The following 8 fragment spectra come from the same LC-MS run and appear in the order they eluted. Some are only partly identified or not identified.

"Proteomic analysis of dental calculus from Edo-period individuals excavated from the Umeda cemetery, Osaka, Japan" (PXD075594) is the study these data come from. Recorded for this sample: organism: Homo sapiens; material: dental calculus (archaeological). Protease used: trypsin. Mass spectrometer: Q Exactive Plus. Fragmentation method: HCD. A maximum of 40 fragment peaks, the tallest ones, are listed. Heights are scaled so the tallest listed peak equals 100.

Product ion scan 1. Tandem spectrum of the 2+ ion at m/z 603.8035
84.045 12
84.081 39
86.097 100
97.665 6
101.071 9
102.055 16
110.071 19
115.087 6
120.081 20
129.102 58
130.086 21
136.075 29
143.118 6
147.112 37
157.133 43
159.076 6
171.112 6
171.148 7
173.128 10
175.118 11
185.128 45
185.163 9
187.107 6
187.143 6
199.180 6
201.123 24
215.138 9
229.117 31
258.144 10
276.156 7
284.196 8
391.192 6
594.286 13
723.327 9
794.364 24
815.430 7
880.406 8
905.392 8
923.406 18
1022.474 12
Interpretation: not identified

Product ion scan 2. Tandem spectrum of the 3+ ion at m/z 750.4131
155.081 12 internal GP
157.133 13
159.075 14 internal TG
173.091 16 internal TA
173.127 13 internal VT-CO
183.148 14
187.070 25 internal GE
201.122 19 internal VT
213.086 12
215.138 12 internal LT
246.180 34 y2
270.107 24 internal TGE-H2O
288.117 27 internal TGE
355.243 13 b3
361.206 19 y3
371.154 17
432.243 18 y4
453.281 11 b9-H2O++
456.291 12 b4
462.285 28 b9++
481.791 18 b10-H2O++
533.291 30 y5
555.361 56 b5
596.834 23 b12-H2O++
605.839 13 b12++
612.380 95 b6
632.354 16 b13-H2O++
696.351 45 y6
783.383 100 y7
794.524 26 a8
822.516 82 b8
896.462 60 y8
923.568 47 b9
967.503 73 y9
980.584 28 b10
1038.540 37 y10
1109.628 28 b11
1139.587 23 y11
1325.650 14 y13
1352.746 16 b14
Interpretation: RVVTVGPLTGETAALSYTADVK picked at isotope +1, probability 99%
Mods: none
Share of listed intensity explained: 95%
Bonds covered: 17 of 21
Residues the ladder does not order: R1-V3, P7-L8, V21-K22

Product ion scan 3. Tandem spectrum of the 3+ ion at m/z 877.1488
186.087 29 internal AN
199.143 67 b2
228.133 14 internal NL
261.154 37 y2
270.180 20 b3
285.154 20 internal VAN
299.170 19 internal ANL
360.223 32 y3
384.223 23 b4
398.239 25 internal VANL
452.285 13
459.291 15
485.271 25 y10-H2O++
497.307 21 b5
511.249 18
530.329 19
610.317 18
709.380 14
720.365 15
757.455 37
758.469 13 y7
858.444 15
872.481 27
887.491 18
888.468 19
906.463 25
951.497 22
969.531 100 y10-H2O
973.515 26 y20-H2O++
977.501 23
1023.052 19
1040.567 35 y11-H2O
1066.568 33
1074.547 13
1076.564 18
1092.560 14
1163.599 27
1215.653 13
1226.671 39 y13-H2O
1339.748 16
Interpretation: VVANLPAGTNPNHVSVAGDGTIIAVNK picked at isotope +1, probability 85%
Mods: none
Share of listed intensity explained: 55%
Bonds covered: 7 of 26
Residues the ladder does not order: P6-G20, T21-A24, N26-K27

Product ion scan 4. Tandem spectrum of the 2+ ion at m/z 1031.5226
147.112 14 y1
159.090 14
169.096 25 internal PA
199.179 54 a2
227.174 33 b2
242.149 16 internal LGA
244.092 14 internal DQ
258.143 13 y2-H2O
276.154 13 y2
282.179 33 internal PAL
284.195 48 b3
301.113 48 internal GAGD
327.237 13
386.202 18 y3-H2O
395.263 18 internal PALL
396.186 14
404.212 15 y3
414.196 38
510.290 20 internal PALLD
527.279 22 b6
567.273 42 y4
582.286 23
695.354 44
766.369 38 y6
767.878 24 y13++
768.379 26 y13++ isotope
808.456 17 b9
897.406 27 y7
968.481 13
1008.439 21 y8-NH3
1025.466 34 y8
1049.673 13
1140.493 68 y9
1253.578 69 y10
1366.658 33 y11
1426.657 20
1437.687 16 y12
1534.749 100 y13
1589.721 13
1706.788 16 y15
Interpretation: ILGAGDPALLDQMAQYQEK picked at isotope +1, probability 99%
Mods: none
Share of listed intensity explained: 82%
Bonds covered: 15 of 18
Residues the ladder does not order: G5-D6, A14-Q15

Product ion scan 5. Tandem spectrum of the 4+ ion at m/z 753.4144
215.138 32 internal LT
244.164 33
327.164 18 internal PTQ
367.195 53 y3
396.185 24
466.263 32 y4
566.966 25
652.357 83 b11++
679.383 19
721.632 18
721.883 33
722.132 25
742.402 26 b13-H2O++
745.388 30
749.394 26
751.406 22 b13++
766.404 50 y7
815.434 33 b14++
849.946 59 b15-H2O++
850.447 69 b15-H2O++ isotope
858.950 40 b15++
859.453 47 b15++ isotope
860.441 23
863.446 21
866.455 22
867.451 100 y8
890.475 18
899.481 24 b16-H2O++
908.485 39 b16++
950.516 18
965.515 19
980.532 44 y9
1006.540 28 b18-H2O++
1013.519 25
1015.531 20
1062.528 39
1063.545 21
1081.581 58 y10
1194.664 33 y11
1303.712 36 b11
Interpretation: IKAQPFYRDAIPTQSVLTITSNVVYGK picked at isotope +1, probability 90%
Mods: none
Share of listed intensity explained: 67%
Bonds covered: 11 of 26
Residues the ladder does not order: I1-I11, P12-T13, S21-V23, Y25-K27

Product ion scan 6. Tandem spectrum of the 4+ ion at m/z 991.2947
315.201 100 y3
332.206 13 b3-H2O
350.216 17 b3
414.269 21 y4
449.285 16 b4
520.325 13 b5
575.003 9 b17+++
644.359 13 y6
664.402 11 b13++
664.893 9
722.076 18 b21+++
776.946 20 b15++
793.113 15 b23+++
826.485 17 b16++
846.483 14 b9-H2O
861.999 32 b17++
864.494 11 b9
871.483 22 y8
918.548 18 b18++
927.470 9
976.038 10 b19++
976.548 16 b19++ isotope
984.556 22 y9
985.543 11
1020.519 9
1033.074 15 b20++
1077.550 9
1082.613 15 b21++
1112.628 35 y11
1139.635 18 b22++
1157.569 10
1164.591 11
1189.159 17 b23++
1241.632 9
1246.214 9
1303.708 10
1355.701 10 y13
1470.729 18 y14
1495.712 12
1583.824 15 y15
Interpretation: HVIVATGSVPRPLPQVAIDNVNVLDNEGALNLTEVPAK picked at isotope +2, probability 98%
Mods: none
Share of listed intensity explained: 84%
Bonds covered: 22 of 37
Residues the ladder does not order: H1-I3, T6-V9, P10-L13, P14-Q15, N26-E27, G28-A29, N31-L32, T33-E34, P36-K38

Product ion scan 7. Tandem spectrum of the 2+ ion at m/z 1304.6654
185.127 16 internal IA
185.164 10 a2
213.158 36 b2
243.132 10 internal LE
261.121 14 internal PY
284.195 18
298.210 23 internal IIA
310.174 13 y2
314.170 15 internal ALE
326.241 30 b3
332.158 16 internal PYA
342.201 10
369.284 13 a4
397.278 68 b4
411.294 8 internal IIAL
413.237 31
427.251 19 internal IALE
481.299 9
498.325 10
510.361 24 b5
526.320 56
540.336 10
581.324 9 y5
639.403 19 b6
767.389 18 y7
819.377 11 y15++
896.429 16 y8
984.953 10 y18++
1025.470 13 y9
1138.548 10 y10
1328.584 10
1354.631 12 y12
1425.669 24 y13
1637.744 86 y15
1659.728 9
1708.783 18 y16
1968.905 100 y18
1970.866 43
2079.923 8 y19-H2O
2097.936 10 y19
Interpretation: VIIALEPYAPDASELEEGESAIYK picked at isotope +1, probability 99%
Mods: none
Share of listed intensity explained: 77%
Bonds covered: 15 of 23
Residues the ladder does not order: V1-I2, P7-Y8, P10-D11, S13-E14, G18-E19, S20-I22, Y23-K24

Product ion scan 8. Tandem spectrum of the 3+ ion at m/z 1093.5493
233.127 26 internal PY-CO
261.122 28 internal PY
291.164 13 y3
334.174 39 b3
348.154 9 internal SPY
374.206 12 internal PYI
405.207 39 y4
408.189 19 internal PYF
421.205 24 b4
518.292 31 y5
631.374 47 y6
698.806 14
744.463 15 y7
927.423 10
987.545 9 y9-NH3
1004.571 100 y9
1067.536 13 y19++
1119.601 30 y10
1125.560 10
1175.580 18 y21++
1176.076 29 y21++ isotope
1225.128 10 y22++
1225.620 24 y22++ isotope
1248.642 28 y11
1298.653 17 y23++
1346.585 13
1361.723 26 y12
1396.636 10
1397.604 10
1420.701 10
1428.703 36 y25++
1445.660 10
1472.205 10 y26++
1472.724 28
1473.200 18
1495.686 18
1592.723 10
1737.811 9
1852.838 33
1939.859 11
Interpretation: GYLSPYFVTDADRMEAVLEDPYILINSGK picked at isotope +2, probability 99%
Mods: none
Share of listed intensity explained: 75%
Bonds covered: 15 of 28
Residues the ladder does not order: G1-L3, P5-Y6, T9-D10, A11-V17, P21-Y22, S27-K29